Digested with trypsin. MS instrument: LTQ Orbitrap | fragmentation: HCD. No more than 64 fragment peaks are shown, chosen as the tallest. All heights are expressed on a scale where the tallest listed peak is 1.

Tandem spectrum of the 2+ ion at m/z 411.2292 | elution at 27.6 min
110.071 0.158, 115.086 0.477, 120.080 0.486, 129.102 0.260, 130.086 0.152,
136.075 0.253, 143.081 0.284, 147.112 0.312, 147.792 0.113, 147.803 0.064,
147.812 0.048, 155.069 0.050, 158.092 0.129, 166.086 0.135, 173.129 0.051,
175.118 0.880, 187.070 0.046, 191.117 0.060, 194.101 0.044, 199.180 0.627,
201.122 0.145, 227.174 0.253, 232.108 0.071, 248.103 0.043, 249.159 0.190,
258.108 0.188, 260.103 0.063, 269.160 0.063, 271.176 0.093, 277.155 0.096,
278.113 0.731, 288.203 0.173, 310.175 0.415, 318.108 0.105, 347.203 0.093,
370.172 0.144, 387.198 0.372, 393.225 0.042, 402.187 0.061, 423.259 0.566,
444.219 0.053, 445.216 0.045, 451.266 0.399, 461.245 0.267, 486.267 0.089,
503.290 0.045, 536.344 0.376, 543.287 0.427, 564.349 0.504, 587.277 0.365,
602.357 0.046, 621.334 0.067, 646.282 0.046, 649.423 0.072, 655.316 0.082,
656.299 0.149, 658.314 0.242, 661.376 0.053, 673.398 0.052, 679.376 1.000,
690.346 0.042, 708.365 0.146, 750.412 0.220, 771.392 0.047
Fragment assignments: [(175.118, "y1+"), (288.203, "y2+"), (451.266, "y3+"), (564.349, "y4+"), (679.376, "y5+"), (750.412, "y6+"), (143.081, "b2+"), (258.108, "b3+"), (158.092, "y1-NH3+"), (271.176, "y2-NH3+"), (115.086, "a2+"), (136.075, "imm. Y")]
Proposed peptides:
- AADLYLR (98%)
Molecular formula: C37H60N10O11
Precursor error: -0.6 ppm
Intensity explained: 34%
Cleavages seen: 6 of 6
Specificity: one end was not made by the enzyme